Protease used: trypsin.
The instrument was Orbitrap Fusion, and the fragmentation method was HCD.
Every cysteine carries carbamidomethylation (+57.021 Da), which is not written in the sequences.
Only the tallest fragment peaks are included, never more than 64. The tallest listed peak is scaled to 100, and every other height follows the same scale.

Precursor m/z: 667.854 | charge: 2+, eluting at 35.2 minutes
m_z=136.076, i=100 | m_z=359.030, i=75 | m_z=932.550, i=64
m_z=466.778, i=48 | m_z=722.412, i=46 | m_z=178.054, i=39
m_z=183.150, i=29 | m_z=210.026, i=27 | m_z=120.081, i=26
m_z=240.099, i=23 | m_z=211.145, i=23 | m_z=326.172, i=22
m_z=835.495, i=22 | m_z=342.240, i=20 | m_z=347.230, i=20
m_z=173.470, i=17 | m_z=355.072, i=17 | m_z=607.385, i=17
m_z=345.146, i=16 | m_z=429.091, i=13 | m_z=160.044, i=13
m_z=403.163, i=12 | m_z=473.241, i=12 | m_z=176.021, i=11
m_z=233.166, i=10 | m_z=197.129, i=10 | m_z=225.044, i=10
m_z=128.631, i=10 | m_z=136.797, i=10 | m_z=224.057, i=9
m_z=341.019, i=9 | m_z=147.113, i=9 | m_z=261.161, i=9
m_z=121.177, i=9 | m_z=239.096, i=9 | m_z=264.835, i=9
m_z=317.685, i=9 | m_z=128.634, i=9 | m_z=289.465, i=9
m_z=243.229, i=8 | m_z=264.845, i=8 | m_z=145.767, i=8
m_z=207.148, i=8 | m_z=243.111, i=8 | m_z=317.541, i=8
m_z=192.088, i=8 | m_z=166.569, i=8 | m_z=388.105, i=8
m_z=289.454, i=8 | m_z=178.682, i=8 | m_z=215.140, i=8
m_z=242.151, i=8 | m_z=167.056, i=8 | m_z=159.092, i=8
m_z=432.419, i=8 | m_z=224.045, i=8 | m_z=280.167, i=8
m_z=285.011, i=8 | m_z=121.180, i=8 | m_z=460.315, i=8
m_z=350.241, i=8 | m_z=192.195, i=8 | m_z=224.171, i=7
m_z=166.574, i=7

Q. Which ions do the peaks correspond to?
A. [(147.113, "y1"), (347.230, "y3"), (460.315, "y4"), (607.385, "y5"), (722.412, "y6"), (835.495, "y7"), (932.550, "y8"), (466.778, "y8^2"), (240.099, "b2"), (403.163, "b3"), (326.172, "int(PID)"), (473.241, "int(PIDF)"), (120.081, "imm. F"), (136.076, "imm. Y")]

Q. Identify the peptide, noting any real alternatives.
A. [Gln->pyro-Glu]-QQYPIDFISLK (0.99)

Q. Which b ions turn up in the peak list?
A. b2 and b3.

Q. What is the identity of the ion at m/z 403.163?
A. For m/z 403.163, the assignment is b3: the first 3 residues (QQY), charge 1+.

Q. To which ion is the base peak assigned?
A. The m/z 136.076 peak is imm. Y, meaning the immonium ion of tyrosine.